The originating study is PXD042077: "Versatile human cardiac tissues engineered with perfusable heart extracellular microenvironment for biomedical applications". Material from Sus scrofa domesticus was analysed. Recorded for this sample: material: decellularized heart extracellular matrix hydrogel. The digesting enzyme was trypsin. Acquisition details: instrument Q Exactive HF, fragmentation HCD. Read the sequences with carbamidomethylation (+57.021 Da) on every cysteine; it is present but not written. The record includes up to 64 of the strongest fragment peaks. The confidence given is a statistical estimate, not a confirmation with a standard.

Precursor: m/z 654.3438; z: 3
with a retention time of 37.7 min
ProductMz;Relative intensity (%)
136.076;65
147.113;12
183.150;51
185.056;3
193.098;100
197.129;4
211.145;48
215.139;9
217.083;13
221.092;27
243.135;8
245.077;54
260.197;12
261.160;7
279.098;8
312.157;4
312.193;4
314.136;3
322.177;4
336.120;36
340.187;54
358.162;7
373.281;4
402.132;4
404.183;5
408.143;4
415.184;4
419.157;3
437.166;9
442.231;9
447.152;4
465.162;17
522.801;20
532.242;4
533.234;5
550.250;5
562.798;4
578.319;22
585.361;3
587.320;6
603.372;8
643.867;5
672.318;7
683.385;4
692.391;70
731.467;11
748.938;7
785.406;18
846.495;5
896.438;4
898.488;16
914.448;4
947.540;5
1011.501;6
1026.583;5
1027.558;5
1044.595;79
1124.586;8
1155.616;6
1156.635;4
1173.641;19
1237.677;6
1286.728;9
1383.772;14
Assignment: GYDEIPLEPTDKTEILK
Estimated confidence: 0.99
Mods: none
Elemental formula: C88H141N19O31
Calculated mass: 1960.0041 Da
Precursor mass error: +2.8 ppm
Bond coverage: 14 of 16
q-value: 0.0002
Precursor neutral mass: 1960.010 Da
Order not shown by the fragments: G1-Y2, T13-E14
Labelled peaks: 193.098: a2 | 1044.595: y9 | 692.391: y12++ | 136.076: immonium Y | 245.077: int DE | 340.187: int EIP | 183.150: int IP-CO | 211.145: int IP | 336.120: b3 | 221.092: b2 | 578.319: y10-H2O++ | 522.801: y9++ | 1173.641: y10 | 465.162: b4 | 1383.772: y12 | 217.083: int TD | 147.113: y1 | 260.197: y2 | 731.467: y6 | 215.139: int EI-CO | 437.166: a4 | 442.231: int PTDK | 1286.728: y11 | 279.098: int YD | 603.372: y5 | 243.135: int EI | 358.162: int DEI | 672.318: int PTDKTE | 748.938: y13++ | 587.320: y10++ | 947.540: y8 | 643.867: y11++ | 846.495: y7 | 1026.583: y9-H2O | 447.152: b4-H2O | 373.281: y3 | 322.177: int EIP-H2O | 683.385: y12-H2O++ | 408.143: int YDE | 585.361: y5-H2O | 314.136: int PTD